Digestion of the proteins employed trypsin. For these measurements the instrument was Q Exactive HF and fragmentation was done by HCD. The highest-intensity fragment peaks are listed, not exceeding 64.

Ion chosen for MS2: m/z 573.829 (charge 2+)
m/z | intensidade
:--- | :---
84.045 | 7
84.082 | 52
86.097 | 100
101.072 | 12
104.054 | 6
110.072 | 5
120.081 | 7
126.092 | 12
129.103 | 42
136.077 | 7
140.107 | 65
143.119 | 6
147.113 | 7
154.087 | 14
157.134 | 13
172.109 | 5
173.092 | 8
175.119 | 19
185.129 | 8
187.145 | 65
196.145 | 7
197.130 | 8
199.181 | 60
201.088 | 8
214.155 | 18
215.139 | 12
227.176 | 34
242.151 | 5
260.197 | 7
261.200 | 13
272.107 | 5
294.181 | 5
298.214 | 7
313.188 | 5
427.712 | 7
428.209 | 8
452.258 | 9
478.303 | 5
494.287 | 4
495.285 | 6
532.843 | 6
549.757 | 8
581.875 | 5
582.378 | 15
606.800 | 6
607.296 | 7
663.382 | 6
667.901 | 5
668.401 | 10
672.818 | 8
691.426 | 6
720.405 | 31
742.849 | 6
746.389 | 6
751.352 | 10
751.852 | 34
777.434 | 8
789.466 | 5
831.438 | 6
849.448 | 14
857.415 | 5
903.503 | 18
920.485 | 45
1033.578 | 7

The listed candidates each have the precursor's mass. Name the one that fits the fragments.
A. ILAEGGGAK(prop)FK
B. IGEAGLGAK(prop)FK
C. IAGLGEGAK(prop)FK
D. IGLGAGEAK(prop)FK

The answer is A.

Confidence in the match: 90%
Assignments:
immonium E-H2O	84.045
immonium K-NH3	84.082
immonium L/I	86.097
immonium F	120.081
y1-H2O+	129.103
y1+	147.113
a2+	199.181
b2+	227.176
y2+	294.181
b3+	298.214
internal GAK(prop)	313.188
y3+	478.303
y6+	663.382
y7+	720.405
y8-H2O+	831.438
y8+	849.448
y9+	920.485
y10+	1033.578